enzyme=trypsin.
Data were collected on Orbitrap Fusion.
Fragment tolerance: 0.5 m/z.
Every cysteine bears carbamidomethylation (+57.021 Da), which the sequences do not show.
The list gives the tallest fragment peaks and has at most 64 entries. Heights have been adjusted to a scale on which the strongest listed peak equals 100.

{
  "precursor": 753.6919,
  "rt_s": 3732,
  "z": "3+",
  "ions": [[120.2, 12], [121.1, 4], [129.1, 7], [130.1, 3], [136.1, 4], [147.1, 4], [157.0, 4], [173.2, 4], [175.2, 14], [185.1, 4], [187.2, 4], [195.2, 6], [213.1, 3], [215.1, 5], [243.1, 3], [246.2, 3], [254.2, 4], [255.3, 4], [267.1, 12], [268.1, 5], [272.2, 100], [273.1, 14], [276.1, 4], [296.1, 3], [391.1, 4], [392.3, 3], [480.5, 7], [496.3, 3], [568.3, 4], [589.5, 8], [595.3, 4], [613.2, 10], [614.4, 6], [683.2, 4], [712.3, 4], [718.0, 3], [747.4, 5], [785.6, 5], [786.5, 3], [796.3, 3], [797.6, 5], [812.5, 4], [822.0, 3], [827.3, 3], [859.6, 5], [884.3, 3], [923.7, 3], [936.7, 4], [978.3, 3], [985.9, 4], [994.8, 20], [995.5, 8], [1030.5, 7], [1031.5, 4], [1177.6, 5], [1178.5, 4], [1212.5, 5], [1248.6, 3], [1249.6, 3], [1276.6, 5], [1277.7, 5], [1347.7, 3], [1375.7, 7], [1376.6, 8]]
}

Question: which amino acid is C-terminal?
That is arginine (R).

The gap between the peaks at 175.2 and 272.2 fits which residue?
Gap of 97.0 observed, consistent with residue mass 97.1 for proline (P).

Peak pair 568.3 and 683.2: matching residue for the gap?
Between the peaks lies a gap of 114.9, matching aspartate (D), for which the residue mass is 115.0.

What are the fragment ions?
120.2: Imm-F, 175.2: y1, 254.2: y2-18, 272.2: y2, 568.3: b6, 683.2: b7, 747.4: y7, 785.6: b15^2, 812.5: b8, 884.3: y8, 994.8: b19^2, 1177.6: b11, 1178.5: b11 M+1, 1276.6: b12, 1375.7: b13

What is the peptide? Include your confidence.
1. AAGRPDDEFAFVVHGTMADPR - 0.99

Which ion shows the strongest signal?
At m/z 272.2 the ion is y2, which denotes the last 2 residues (PR), charge 1+.

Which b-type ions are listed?
b6, b7, b8, b11, b12, b13, b15 and b19.

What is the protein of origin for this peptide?
Alpha/beta hydrolase fold protein (MSMEI_2029, I7FAC0), residues 246 to 266.